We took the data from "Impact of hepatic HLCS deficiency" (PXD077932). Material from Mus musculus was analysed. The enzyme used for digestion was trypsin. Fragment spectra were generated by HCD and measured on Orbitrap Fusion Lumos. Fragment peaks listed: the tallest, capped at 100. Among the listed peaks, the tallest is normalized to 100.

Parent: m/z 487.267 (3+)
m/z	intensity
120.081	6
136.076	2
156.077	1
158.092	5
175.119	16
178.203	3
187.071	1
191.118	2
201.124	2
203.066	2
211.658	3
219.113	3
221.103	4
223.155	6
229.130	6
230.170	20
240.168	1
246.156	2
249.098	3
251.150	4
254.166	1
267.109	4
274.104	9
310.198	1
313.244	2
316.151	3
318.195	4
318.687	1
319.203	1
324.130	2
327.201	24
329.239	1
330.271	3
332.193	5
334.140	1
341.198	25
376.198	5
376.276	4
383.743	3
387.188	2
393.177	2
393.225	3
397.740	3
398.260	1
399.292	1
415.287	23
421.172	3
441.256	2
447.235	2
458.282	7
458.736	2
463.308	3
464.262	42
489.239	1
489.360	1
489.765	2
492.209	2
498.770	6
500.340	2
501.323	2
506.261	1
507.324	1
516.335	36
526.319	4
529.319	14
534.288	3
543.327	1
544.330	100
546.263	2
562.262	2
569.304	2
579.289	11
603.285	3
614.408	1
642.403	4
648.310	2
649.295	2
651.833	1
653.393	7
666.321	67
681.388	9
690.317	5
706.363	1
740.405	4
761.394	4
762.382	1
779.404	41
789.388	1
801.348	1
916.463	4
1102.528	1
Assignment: [TMT6plex]-KGEHLSDAFAR
Match probability: 0.60
Could also be: K[TMT6plex]GEHLSDAFAR [0.35]
The doubt is over which residue is modified.
Protein's organism: Mus musculus; Measured neutral mass: 1458.779 Da
Assignments under the best match: b3 at 544.330, y6 at 666.321, y4 at 464.262, y7 at 779.404, a3 at 516.335, b4^2+ at 341.198, b2 at 415.287, intact tag at 230.170, y1 at 175.119, y5 at 579.289, b4 at 681.388, int(SDA) at 274.104, a4 at 653.393, immonium F at 120.081, b7^2+ at 498.770, y2-NH3 at 229.130, int(HL-CO) at 223.155, y3-NH3 at 376.198, b4-H2O^2+ at 332.193, y1-NH3 at 158.092, int(HL) at 251.150, int(EH) at 267.109, y7-H2O at 761.394, b3-H2O at 526.319, y8 at 916.463, b5^2+ at 397.740, b8^2+ at 534.288, int(AF) at 219.113, int(EH-H2O) at 249.098, int(SDAF) at 421.172, y3 at 393.225, int(LSD) at 316.151, a1 at 330.271, b7-H2O^2+ at 489.765, y6-H2O at 648.310, y2 at 246.156, y8^2+ at 458.736, y4-NH3 at 447.235, int(AF-CO) at 191.118, b6^2+ at 441.256, int(LSDA) at 387.188, int(LS) at 201.124, y5-NH3 at 562.262, int(SD) at 203.066, y6-NH3 at 649.295, int(GEH) at 324.130, b2-NH3 at 398.260, int(DAF) at 334.140, y10 at 1102.528, y7-NH3 at 762.382, int(GE) at 187.071